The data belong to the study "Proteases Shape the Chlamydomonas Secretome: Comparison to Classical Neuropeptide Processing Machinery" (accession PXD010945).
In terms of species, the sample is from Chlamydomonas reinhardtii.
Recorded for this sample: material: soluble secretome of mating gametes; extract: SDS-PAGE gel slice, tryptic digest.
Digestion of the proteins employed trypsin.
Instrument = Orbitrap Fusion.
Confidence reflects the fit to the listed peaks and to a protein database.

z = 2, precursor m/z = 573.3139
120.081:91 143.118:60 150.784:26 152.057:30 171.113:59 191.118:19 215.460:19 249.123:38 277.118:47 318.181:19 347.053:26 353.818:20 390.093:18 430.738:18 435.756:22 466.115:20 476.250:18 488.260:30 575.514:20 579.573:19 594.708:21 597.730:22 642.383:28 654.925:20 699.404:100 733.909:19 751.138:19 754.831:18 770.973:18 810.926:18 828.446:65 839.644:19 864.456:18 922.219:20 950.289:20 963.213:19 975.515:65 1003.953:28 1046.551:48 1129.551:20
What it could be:
  VAFEGPLDVAK	confident, 99%
Modified residues: none | Chemical formula: C53H84N12O16 | Theoretical neutral mass: 1144.6128 Da | Error: +0.4 ppm | Intensity explained: 53% | Backbone bonds with an ion: 5 of 10 | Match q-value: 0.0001 | Protein: DAAF9 N-terminal domain-containing protein (CHLRE_11g467556v5, A0A2K3D7A4) | Position in protein: 1211-1221 | Order not shown by the fragments: P6-K11
Interpreted peaks:
  642.383 y(6)
  699.404 y(7)
  828.446 y(8)
  975.515 y(9)
  488.260 y(9)²⁺
  1046.551 y(10)
  171.113 b(2)
  318.181 b(3)
  143.118 a(2)
  249.123 internal FE-CO
  277.118 internal FE
  120.081 imm(F)